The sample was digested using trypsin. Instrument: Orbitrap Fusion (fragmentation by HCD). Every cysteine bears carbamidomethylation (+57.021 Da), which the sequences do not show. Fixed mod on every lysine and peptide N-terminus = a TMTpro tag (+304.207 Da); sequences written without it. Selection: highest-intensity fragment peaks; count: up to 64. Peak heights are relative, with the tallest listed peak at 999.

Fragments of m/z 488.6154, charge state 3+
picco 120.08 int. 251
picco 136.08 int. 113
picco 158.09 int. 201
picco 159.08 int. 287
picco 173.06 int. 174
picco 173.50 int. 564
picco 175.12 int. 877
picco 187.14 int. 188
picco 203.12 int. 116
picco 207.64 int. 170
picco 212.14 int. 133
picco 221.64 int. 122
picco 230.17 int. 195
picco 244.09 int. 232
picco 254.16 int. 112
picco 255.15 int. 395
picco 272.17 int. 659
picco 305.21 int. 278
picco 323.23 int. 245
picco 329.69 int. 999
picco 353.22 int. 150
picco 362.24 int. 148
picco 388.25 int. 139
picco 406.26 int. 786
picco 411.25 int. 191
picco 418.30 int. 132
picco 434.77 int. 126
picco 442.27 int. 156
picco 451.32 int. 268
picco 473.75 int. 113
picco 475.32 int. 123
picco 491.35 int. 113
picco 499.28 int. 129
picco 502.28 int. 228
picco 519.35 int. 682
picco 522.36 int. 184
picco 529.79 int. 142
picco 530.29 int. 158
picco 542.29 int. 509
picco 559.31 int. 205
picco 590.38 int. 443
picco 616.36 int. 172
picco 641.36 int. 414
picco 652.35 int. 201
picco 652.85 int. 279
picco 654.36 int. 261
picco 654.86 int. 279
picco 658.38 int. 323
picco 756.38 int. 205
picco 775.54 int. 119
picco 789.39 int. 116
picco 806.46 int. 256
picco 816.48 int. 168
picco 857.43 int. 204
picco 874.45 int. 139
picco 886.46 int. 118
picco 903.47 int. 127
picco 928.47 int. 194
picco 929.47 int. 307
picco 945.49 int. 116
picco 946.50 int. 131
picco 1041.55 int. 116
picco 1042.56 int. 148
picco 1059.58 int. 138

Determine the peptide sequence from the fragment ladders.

For the precursor at m/z 488.6154 in charge state 3+, the neutral mass is 1462.824 Da.

From a start of water plus a proton (19.018), the y ions read from the C-terminal end:
y1 175.12: +156.10 = R
y2 272.17: +97.05 = P
y4 559.31: +287.14 = a gap, perhaps M + R, or T + W
y5 658.38: +99.07 = V
y7 874.45: +216.07 = a gap, perhaps D + T, or E + S
y8 945.49: +71.04 = A
Remainder from the last y ion to MH+: 518.34 = a gap, perhaps L/I + T, after taking off the terminal +304.21

b series, N-terminal residue first, counted from a proton (1.007):
b1 406.26: +405.25 = T with the terminal +304.21
b2 519.35: +113.09 = L/I
b3 590.38: +71.03 = A
b5 806.46: +216.08 = a gap, perhaps D + T, or E + S

That gives TLA[216.08]V[287.14]PR; these steps do not settle the rest. L is written for L/I.

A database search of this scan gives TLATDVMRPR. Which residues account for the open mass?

The gap of 216.08 is TD, calculated 216.075.
The gap of 287.14 is MR, calculated 287.142.
Calculated mass 1462.825 Da; observed 1462.824 Da.

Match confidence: confident, 99%
Ions assigned:
158.09 → y1-NH3
175.12 → y1
254.16 → y2-H2O
255.15 → y2-NH3
272.17 → y2
305.21 → tag ion
329.69 → y5²⁺
406.26 → b1
411.25 → y3-NH3
491.35 → a2
519.35 → b2
529.79 → y9²⁺
530.29 → y9²⁺ M+1
542.29 → y4-NH3
559.31 → y4
590.38 → b3
641.36 → y5-NH3
658.38 → y5
756.38 → y6-NH3
806.46 → b5
857.43 → y7-NH3
874.45 → y7
928.47 → y8-NH3
945.49 → y8
946.50 → y8 M+1
1041.55 → y9-NH3
1042.56 → y9-NH3 M+1